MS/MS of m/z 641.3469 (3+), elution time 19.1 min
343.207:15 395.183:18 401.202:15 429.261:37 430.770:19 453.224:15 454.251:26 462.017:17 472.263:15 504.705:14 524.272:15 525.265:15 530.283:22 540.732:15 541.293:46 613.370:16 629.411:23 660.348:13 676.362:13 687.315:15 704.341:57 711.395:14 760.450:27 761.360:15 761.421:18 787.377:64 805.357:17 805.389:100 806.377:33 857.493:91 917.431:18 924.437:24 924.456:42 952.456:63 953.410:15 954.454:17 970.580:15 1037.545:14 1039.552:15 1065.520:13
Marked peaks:
760.450	y7
857.493	y8 +P
970.580	y9 +L
704.341	b5
805.389	b6 +T
952.456	b7 +F
687.315	b5-NH3
787.377	b6-H2O
524.272	b8-H2O^2
924.456	a7
Candidate peptides:
#1 [Carbamidomethyl]-RVDFETFLPMLQAVAK: 0.35

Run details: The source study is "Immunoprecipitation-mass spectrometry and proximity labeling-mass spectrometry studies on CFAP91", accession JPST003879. Species: Mus musculus. The sample: method: nanoLC-MS/MS, timsTOF Pro. Enzymatic digestion was performed using trypsin.